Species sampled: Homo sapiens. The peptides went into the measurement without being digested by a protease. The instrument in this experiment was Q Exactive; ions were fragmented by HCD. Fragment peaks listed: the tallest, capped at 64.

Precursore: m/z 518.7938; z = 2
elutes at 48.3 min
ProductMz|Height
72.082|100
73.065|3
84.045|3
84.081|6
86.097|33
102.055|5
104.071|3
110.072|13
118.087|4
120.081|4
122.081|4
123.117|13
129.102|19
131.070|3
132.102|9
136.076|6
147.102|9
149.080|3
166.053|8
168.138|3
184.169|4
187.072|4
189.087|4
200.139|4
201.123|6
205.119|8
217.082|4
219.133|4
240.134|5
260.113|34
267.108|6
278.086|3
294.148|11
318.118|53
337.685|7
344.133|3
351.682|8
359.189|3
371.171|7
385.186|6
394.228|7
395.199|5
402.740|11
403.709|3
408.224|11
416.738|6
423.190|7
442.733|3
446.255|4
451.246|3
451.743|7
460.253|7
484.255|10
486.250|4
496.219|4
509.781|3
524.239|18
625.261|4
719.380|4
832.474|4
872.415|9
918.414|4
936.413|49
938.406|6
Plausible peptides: {"HEKPLNLSV": "98%"}
Modifications: none; Calculated mass: 1035.5713 Da; Error: +1.7 ppm; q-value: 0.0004; From protein: Zinc finger protein 217 (ZNF217, O75362); Residues: 683-691; Order not fixed by the main ion series: H1-E2, P4-N6
Marked peaks: 118.087: y1; 205.119: y2; 267.108: b2; 395.199: b3; 719.380: b6; 832.474: b7; 416.738: b7++; 460.253: b8++; 351.682: b6-NH3++; 408.224: b7-NH3++; 451.246: b8-H2O++; 451.743: b8-NH3++; 509.781: p-H2O++; 72.082: V immonium; 84.045: E-H2O immonium; 84.081: K-NH3 immonium; 86.097: L/I immonium; 102.055: E immonium; 110.072: H immonium